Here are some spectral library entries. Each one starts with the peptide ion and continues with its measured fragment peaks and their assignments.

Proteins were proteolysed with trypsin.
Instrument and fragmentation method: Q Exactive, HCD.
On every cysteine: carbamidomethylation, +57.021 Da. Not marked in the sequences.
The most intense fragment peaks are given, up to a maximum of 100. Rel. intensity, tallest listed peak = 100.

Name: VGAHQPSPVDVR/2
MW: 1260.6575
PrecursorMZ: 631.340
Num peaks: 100
101.072 4 Imm-Q
110.072 30 Imm-H
115.022 2
120.081 8
129.066 3 int(GA)
129.103 18 a2
133.044 8
136.076 11
147.077 2
147.113 6
153.066 2
155.082 2
155.093 4
157.097 3 b2
158.092 2 y1-NH3
159.077 3
160.044 3
164.118 2
167.082 3 int(PS-H2O)
169.098 2
169.134 5 int(PV-CO)
171.077 3
173.093 3
175.120 16 y1
178.053 4
179.049 10
185.092 3 int(PS)
185.165 3
186.124 6
187.145 5
197.129 2 int(PV)
199.072 3
201.086 2
207.113 2
209.103 5 int(AH)
209.141 4
215.140 2
216.099 4
236.070 15
237.135 3
249.136 2
252.037 4
257.163 3 y2-NH3
266.125 19 int(HQ)
272.172 2
274.188 85 y2
283.151 2
317.093 3
337.162 5 int(AHQ)
337.200 19 a4
365.194 24 b4
372.225 2
382.220 20
389.216 2 y3
394.184 9 int(GAHQ)
432.190 4
448.232 2
465.255 4 a5
475.242 4 b5-H2O
476.228 3 b5-NH3
493.253 47 b5
500.255 2
517.777 10 y9++
548.240 3
553.281 2
559.779 4
572.816 5
573.306 5
577.318 3
581.821 11
582.976 3
585.336 3 y5
598.661 2
599.780 2
601.326 7
606.290 2
622.333 3 parent-H2O++
622.821 11 parent-NH3++
650.370 7
671.342 2
672.361 6 y6
677.331 3 b7
728.407 8
729.411 9
737.373 2
751.401 2
759.323 4
769.422 100 y7
770.299 3
797.353 2
855.361 3
879.457 5
880.456 13 y8-NH3
897.487 12 y8
915.482 2
943.465 4
988.487 12 b10
989.478 5
992.479 3
1124.683 4
Posterior probability: 99%

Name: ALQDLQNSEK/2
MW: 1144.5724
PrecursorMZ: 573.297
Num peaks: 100
101.072 31 Imm-Q
102.056 7 Imm-E
110.072 12
115.087 2
116.071 2
120.081 4
129.066 6
129.103 24 y1-H2O
130.087 8 y1-NH3
131.118 2
133.043 4
133.061 2
136.076 9
141.102 3
147.077 3
147.113 16 y1
155.082 3
157.134 100 a2
166.062 2
171.077 2
171.150 3
173.093 2
175.120 10
179.038 2
181.061 2
183.114 2
185.093 2
185.129 24 b2
186.124 3
187.072 2
187.145 4
189.087 3
199.072 3
199.145 3
200.140 2
201.124 3 int(DL-CO)
215.140 2
216.098 2 int(QD-CO)
218.150 4
226.082 3
227.067 3
229.118 2 int(DL)
240.135 3
242.151 7 int(LQ)
243.110 2 int(QN)
244.093 9 int(QD)
246.157 2
257.140 3
258.146 4 y2-H2O
268.109 2
276.157 3 y2
282.120 4
285.135 11
312.156 3
313.113 2
313.187 6 b3
340.152 4
357.176 6 int(LQD)
359.691 3 y6++
363.189 8 y3
395.204 2
398.220 2
428.215 5 b4
460.203 3 y4-NH3
463.719 2
467.224 2
472.229 31 y8-H2O++
477.232 18 y4
481.241 5
491.243 2
500.243 8
520.270 2
523.264 2
523.872 2
533.278 3
564.277 3
582.574 2
587.276 4 y5-H2O
588.263 8 y5-NH3
605.291 13 y5
620.290 2
629.364 5
668.303 2
669.284 4
683.331 2
693.363 7
705.321 2
718.374 16 y6
724.339 2
749.329 4
797.328 3
816.375 2 y7-NH3
833.401 33 y7
862.414 9
926.429 2
927.417 3
943.452 6 y8-H2O
944.436 23 y8-NH3
947.438 4
961.460 29 y8
Posterior probability: 99%

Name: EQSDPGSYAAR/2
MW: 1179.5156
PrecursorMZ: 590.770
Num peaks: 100
101.072 3 Imm-Q
102.056 13 a1
110.072 13
129.066 25
129.103 21
130.087 9
136.076 52 Imm-Y
141.103 3
147.077 11
147.113 13
155.081 4 int(PG)
159.077 4
173.129 2
175.120 11 y1
178.054 3
185.093 3 int(DP-CO)
199.072 2
199.109 3
200.139 3
201.124 4
203.067 2 int(SD)
212.103 12
213.087 3 int(DP)
223.072 5
228.135 2
229.119 2
230.114 3 a2
233.092 3
235.145 20
240.098 48 b2-H2O
240.135 3
241.082 5 b2-NH3
246.157 5 y2
248.161 3
249.160 9
258.110 9 b2
263.139 11
275.208 3
278.114 5
309.119 4
310.104 4
317.193 7 y3
327.131 7 b3-H2O
361.115 3
361.186 22 y7++
378.143 5
424.146 6
442.157 4 b4-H2O
480.257 7 y4
509.293 3
512.877 2
532.026 4
532.279 3
532.784 4
535.027 3
539.534 21
539.784 17
540.297 4
541.303 7
546.539 4
550.798 13
551.037 8
555.534 16
555.788 8
563.288 3
566.799 4
567.054 8
567.297 8
568.292 2
573.254 3
581.811 2
584.953 2
612.336 4
622.681 3
624.310 15 y6
632.811 2
633.305 3
644.018 3
647.348 2
650.373 3
690.309 2
690.818 3
698.840 3
703.356 2 y7-H2O
704.016 4
704.343 5 y7-NH3
721.364 100 y7
725.348 2
725.685 3
747.360 6
818.436 4
819.425 3
836.387 4 y8
848.439 3
904.480 8
905.464 3
917.506 17
919.491 3
923.425 17 y9
1016.560 2
Posterior probability: 99%

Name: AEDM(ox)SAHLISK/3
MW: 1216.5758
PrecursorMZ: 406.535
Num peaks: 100
101.072 7
101.108 4 Imm-K
102.056 41 Imm-E
110.061 4
110.072 100 Imm-H
112.088 4
113.071 3
115.087 6
116.071 5
120.081 13
127.087 5
128.071 5
129.066 4
129.103 79 y1-H2O
130.050 5
130.087 29 y1-NH3
133.043 9
136.076 46
138.067 4
141.102 6
143.118 12
147.113 32 y1
155.082 24
157.134 5
158.093 4
159.077 5
159.113 8
166.062 6
167.081 4
167.094 5
169.098 4
171.077 12
171.113 6
173.092 50 a2
175.120 21
181.061 4
182.045 13
183.150 4
195.088 23
197.129 4
199.072 8
199.108 9
201.088 15 b2
216.134 11 y2-H2O
226.119 9
227.067 4
227.104 4
228.122 10
234.124 4
234.145 33 y2
244.166 4
245.077 4
246.044 4
251.152 14
254.159 4
261.157 5
263.070 6
272.170 7
290.161 5
296.134 6 int(SAH)
308.173 6
318.177 13
322.188 9 int(AHL)
327.142 4
347.229 8 y3
364.238 4 int(HLI)
365.189 4
369.220 7 y7-H2O++
378.225 5 y7++
391.208 11
409.221 12 int(SAHL)
414.721 23
419.744 5 y8-CH4SO++
437.230 5
438.214 3
446.238 3
451.742 5 y8++
452.257 6
455.238 19
456.293 4
460.313 8 y4
462.248 12
477.258 5 y9-CH4SO++
479.244 6
480.258 23
481.254 5
509.258 4 y9++
522.304 5
527.768 16
532.772 4
533.275 5
568.329 4
579.329 11
597.373 8 y5
639.361 10
640.355 5
650.369 9
668.406 4 y6
738.425 4
755.447 9 y7
Posterior probability: 99%